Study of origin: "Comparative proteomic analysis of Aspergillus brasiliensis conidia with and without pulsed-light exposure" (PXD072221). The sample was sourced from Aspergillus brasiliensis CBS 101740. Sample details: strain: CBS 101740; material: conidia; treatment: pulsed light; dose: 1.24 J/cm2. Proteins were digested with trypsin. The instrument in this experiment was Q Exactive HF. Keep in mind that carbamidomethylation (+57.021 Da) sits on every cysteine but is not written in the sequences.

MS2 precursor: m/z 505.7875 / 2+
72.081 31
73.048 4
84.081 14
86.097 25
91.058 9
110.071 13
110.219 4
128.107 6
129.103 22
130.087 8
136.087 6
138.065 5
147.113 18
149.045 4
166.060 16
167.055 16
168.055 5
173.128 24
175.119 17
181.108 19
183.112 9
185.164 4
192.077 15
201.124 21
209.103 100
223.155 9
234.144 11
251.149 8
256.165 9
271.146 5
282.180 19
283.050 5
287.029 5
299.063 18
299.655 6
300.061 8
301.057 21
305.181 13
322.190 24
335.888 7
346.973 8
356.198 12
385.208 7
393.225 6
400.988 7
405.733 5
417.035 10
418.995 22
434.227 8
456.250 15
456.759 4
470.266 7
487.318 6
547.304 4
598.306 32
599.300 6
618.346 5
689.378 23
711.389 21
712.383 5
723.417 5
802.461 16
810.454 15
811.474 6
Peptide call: AHIAAIEASK
Conf.: secure
Theoretical neutral mass: 1009.5556 Da
Precursor mass error: +4.7 ppm
Matched intensity: 42%
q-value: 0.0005
Observed mass: 1009.560 Da
Ions assigned:
* 209.103 = b2
* 86.097 = Imm-L/I
* 322.190 = b3
* 689.378 = y7
* 129.103 = y1-H2O
* 181.108 = a2
* 147.113 = y1
* 802.461 = y8
* 84.081 = Imm-K-NH3
* 305.181 = y3
* 110.071 = Imm-H
* 234.144 = y2
* 256.165 = int. IAA
* 434.227 = y4
* 130.087 = y1-NH3
* 385.208 = int. AAIE
* 470.266 = y9++
* 393.225 = b4
* 618.346 = y6
* 547.304 = y5